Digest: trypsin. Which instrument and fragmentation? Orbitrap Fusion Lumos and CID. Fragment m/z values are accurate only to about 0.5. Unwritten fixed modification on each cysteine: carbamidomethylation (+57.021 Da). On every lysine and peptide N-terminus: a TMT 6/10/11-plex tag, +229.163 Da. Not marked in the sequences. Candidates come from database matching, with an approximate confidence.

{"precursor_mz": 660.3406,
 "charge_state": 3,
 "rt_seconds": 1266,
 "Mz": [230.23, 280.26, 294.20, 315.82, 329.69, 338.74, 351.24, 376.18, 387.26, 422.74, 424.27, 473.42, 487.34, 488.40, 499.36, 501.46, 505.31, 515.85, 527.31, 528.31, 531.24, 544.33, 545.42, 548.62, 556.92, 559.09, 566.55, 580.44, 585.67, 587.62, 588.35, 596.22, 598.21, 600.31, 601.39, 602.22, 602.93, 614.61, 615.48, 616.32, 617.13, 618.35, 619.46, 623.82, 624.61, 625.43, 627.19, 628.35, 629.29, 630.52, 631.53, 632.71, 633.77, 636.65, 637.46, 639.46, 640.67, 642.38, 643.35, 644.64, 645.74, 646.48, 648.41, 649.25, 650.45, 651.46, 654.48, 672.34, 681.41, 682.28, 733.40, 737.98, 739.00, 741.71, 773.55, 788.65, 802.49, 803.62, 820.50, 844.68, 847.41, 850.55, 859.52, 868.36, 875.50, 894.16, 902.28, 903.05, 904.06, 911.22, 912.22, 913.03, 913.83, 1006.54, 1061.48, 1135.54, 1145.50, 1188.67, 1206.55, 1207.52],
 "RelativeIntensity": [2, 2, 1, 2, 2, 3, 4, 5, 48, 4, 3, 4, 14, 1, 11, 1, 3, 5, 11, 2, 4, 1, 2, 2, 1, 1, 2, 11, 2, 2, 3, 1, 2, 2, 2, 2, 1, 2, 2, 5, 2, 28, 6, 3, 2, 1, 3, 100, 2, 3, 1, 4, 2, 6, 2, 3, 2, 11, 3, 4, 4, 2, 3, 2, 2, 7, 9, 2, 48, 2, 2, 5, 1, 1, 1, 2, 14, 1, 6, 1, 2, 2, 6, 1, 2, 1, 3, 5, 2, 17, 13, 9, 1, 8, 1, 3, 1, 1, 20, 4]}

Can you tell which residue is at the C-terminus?
That is arginine (R).

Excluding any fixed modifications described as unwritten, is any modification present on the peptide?
None.

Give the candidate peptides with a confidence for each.
KADAEGESDLENSR
Match probability: 99%

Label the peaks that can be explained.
{"y3": 376.18, "b3²⁺": 387.26, "b5²⁺ or y4-H2O": 487.34, "y4": 505.31, "b6²⁺": 515.85, "b7²⁺": 580.44, "y5-H2O": 600.31, "y5": 618.35, "y5 iso1": 619.46, "b8²⁺": 623.82, "a2": 630.52, "parent-H2O³⁺": 654.48, "b9²⁺": 681.41, "b10²⁺": 737.98, "b11²⁺": 802.49, "y7": 820.50, "b12²⁺": 859.52, "b13²⁺": 903.05, "y9": 1006.54, "y10": 1135.54, "y11": 1206.55, "y11 iso1": 1207.52}